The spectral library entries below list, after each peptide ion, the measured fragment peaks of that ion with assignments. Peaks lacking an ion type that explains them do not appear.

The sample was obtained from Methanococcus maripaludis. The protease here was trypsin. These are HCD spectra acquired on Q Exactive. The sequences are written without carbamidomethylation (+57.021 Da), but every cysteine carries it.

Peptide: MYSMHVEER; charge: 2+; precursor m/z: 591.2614
104.054;49 <imm. M>
110.072;26 <imm. H>
112.088;5 <imm. R-NH3>
136.076;25 <imm. Y>
158.093;5 <y1-NH3>
175.120;39 <y1>
209.140;4 <int HV-CO>
237.135;6 <int HV>
251.103;5 <int YS>
267.117;100 <a2>
269.107;5 <int MH>
295.112;23 <b2>
304.162;37 <y2>
335.170;46 <y5^2>
338.129;4 <int SMH-H2O>
356.140;11 <int SMH>
364.133;16 <b3-H2O>
382.144;21 <b3>
400.691;12 <y6^2>
433.205;18 <y3>
435.202;5 <y7-H2O^2>
444.207;29 <y7^2>
455.208;4 <int SMHV>
525.739;22 <y8^2>
532.274;39 <y4>
622.250;5 <a5>
650.245;6 <b5>
669.333;52 <y5>
749.313;3 <b6>
800.374;25 <y6>
869.392;4 <y7-H2O>
870.383;4 <y7-NH3>
887.406;90 <y7>
1050.470;21 <y8>
Confidence in the match: 99%

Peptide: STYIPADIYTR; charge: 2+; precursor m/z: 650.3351
136.076;74 <imm. Y>
141.102;2 <int PA-CO>
161.092;4 <a2>
169.098;2 <int PA>
171.077;5 <b2-H2O>
175.119;6 <y1>
189.087;6 <b2>
237.124;1 <int TY-CO>
249.160;11 <int YI-CO>
265.119;2 <int TY>
276.167;1 <y2>
277.155;1 <int YI>
284.125;5 <int PAD>
324.156;1 <a3>
334.140;54 <b3-H2O>
352.151;17 <b3>
397.209;3 <int IPAD>
418.220;12 <y7^2>
422.204;1 <y3-NH3>
437.240;3 <a4>
439.231;2 <y3>
465.236;1 <b4>
552.315;18 <y4>
560.273;2 <int PADIY>
667.342;5 <y5>
738.380;5 <y6>
817.421;1 <y7-H2O>
818.406;3 <y7-NH3>
835.432;100 <y7>
948.516;8 <y8>
1111.580;5 <y9>
Confidence in the match: 99%

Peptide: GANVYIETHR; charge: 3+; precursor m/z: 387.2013
84.045;3 <imm. E-H2O>
86.097;47 <imm. L/I>
87.056;31 <imm. N>
101.072;100 <a2>
102.056;6 <imm. E>
110.072;12 <imm. H>
129.066;41 <b2>
136.076;73 <imm. Y>
156.593;4 <y2^2>
158.093;4 <y1-NH3>
175.120;35 <y1>
186.088;8 <int AN>
186.124;70 <int NV-CO>
207.117;5 <y3^2>
214.119;19 <int NV>
215.140;3 <int IE-CO>
235.145;15 <int VY-CO>
239.114;3 <int TH>
243.110;15 <b3>
243.134;4 <int IE>
249.160;35 <int YI-CO>
262.633;4 <y4-H2O^2>
263.140;6 <int VY>
277.155;5 <int YI>
295.152;3 <y2-NH3>
312.178;12 <y2>
319.175;3 <y5-H2O^2>
328.181;20 <y5^2>
377.182;7 <int NVY>
396.199;4 <y3-NH3>
401.200;3 <y6-NH3^2>
409.713;14 <y6^2>
413.226;38 <y3>
507.755;4 <y8-NH3^2>
524.259;12 <y4-H2O>
542.270;81 <y4>
637.343;3 <y5-H2O>
638.330;3 <y5-NH3>
655.354;60 <y5>
801.393;4 <y6-NH3>
818.417;57 <y6>
Confidence in the match: 99%

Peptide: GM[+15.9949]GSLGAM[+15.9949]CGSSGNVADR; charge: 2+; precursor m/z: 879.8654
175.120;61 <y1>
205.065;27 <b2>
262.087;14 <b3>
276.102;13 <int GAM[+15.9949]>
290.147;25 <y2>
349.118;23 <b4>
361.183;45 <y3>
460.252;18 <y4>
574.296;16 <y5>
631.317;33 <y6>
718.349;29 <y7>
805.377;31 <y8>
862.404;57 <y9>
1022.430;100 <y10>
1105.466;32 <y11-CH4SO>
1169.467;39 <y11>
1176.506;29 <y12-CH4SO>
1233.529;87 <y13-CH4SO>
1240.504;33 <y12>
1297.537;89 <y13>
1346.616;17 <y14-CH4SO>
1410.608;26 <y14>
1554.664;17 <y16>
Confidence in the match: 99%

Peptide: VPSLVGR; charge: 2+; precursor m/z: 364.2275
70.066;100 <imm. P>
72.082;45 <imm. V>
86.097;12 <imm. L/I>
112.088;2 <imm. R-NH3>
157.097;8 <int VG>
158.093;2 <y1-NH3>
167.082;2 <int PS-H2O>
169.134;13 <a2>
173.129;4 <int SL-CO>
175.119;7 <y1>
185.092;15 <int PS>
185.165;4 <int LV-CO>
197.129;8 <b2>
201.123;3 <int SL>
213.160;2 <int LV>
215.115;2 <y2-NH3>
232.141;6 <y2>
280.165;4 <int PSL-H2O>
298.176;2 <int PSL>
305.687;3 <y6-H2O^2>
314.183;2 <y3-NH3>
314.693;82 <y6^2>
331.209;14 <y3>
369.251;2 <a4>
397.246;2 <b4>
444.294;22 <y4>
513.315;3 <y5-H2O>
514.297;3 <y5-NH3>
531.326;60 <y5>
628.378;15 <y6>
Confidence in the match: 99%